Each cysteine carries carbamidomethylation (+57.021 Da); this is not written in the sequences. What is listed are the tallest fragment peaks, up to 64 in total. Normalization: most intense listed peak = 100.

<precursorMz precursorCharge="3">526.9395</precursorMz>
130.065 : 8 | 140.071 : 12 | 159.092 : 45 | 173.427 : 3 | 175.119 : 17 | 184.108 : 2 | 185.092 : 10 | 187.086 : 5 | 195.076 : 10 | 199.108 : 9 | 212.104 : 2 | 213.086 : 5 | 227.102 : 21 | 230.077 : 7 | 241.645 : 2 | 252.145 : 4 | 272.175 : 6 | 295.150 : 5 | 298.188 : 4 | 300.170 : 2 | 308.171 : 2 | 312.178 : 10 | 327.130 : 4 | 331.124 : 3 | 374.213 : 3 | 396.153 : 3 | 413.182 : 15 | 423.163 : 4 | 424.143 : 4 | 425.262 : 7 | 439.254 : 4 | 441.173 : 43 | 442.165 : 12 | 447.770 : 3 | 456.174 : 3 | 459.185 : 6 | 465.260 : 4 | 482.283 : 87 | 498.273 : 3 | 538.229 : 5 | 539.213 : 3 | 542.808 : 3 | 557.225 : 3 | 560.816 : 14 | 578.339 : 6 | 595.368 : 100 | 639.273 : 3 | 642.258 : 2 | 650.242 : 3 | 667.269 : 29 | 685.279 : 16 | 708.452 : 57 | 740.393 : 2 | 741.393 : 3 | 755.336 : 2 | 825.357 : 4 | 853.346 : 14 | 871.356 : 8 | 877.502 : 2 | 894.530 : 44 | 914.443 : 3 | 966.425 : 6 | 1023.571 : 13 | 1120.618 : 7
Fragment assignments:
* 175.12 = y1
* 312.18 = y2
* 425.26 = y3
* 482.28 = y4
* 241.65 = y4 2+
* 595.37 = y5
* 298.19 = y5 2+
* 708.45 = y6
* 894.53 = y7
* 447.77 = y7 2+
* 1023.57 = y8
* 1120.62 = y9
* 560.82 = y9 2+
* 459.19 = b5
* 685.28 = b7
* 871.36 = b8
* 295.15 = y2-NH3
* 465.26 = y4-NH3
* 578.34 = y5-NH3
* 877.50 = y7-NH3
* 439.25 = y7-NH3 2+
* 212.10 = b2-H2O
* 213.09 = b2-NH3
* 327.13 = b4-NH3
* 441.17 = b5-H2O
* 538.23 = b6-H2O
* 539.21 = b6-NH3
* 667.27 = b7-H2O
* 853.35 = b8-H2O
* 966.43 = b9-H2O
* 199.11 = internal-PE-CO
* 227.10 = internal-PE
* 230.08 = internal-GGD
* 272.18 = internal-WL-CO
* 300.17 = internal-WL
* 308.17 = internal-GLH
* 331.12 = internal-TGGD
* 413.18 = internal-PEW
* 159.09 = immonium W
Candidate: QTGGDPEWLLGLHR
Confidence: 99%
Mods: none
Formula: C70H107N21O21
Precursor mass error: +1.0 ppm
Backbone bonds with an ion: 9 of 13
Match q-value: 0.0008
Neutral mass: 1577.797 Da
Order taken from the database: Q1-D5

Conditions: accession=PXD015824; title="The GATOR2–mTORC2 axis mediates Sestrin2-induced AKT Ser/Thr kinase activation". The sample originates from Homo sapiens. Proteins were proteolysed with trypsin. Tandem mass spectra were obtained on Orbitrap Fusion by means of HCD fragmentation.